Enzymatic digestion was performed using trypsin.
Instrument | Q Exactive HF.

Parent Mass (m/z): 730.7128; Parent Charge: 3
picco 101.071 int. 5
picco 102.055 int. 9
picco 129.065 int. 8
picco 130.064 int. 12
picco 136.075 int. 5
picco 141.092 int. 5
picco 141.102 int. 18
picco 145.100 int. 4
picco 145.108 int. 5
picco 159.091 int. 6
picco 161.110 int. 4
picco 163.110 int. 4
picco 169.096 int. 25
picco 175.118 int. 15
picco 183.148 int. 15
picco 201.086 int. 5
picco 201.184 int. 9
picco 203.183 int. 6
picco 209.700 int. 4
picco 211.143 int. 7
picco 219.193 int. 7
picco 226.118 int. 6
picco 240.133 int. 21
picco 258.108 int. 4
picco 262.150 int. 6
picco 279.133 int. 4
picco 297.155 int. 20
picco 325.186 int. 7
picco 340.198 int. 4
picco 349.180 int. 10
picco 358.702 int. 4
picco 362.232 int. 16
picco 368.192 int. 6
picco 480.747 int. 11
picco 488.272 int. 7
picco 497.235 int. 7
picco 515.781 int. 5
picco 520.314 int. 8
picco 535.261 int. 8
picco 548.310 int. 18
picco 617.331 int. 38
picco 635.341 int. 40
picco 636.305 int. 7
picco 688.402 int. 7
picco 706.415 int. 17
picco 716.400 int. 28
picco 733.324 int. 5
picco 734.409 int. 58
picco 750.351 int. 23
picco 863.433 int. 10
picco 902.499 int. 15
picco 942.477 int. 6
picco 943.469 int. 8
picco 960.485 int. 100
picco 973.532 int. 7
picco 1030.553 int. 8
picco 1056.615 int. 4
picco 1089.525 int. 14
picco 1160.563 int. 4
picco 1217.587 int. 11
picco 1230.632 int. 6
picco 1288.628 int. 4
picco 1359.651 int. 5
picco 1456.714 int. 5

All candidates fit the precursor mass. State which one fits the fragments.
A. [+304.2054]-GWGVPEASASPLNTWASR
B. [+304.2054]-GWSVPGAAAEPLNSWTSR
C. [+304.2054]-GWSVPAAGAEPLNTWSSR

C

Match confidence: 99%
Peak assignments:
101.07	AG-CO internal
102.06	imm(E)
129.07	AG internal
141.10	PA-CO internal
159.09	imm(W)
169.10	PA internal
175.12	y1+
183.15	PL-CO internal
201.09	AE internal
211.14	PL internal
240.13	PAA internal
258.11	GAE internal
262.15	y2+
297.16	PAAG internal
325.19	PLN internal
349.18	y3+
362.23	b1+
368.19	PAAGA internal
480.75	y8++
497.24	PAAGAE internal
520.31	a2+
535.26	y4+
548.31	b2+
617.33	b3-H2O+
635.34	b3+
636.31	y5+
706.42	a4+
716.40	b4-H2O+
733.32	y6-NH3+
734.41	b4+
750.35	y6+
863.43	y7+
902.50	b6+
942.48	y8-H2O+
943.47	y8-NH3+
960.49	y8+
973.53	b7+
1030.55	b8+
1089.53	y9+
1160.56	y10+
1217.59	y11+
1230.63	b10+
1288.63	y12+
1359.65	y13+
1456.71	y14+